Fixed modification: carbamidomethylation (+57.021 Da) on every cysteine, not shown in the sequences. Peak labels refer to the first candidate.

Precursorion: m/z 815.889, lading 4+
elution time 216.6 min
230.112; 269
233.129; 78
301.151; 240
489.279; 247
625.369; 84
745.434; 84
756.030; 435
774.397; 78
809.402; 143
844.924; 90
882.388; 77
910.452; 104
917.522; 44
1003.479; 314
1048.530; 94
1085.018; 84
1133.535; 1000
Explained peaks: b2 230.11 | b3 301.15 | y5 489.28 | y22+++ 756.03 | y8 774.40 | y16++ 809.40 | y17++ 844.92 | b8 882.39 | y18++ 910.45 | y20++ 1003.48 | y10 1048.53 | y21++ 1085.02 | y22++ 1133.54
Leading candidate: TQAFYEAALPYGEMAAQALADHHVAN[+0.9840]GGISR
ID confidence: 0.85
Chemical formula: C143H214N40O46S; Calculated mass: 3259.5357 Da; Matched intensity: 92%; Protein: phosphoglycolate phosphatase (PP_1789, Q88LY7); Location: 30-60; Species: Pseudomonas putida; Residues whose order the peaks leave open: T1-Q2, F4-A8, G12-E13, A16-D21, V24-N26, G27-R31

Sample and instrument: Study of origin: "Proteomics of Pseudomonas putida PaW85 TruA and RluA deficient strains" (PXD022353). The origin of the sample is Pseudomonas putida KT2440. Experimental condition: strain: PaW85 (KT2440 isogenic); material: whole cells; genotype: wild type; medium: M9 glucose + casamino acids; time: mid-log phase. Digestion: trypsin. Mass spectrometer: LTQ Orbitrap XL.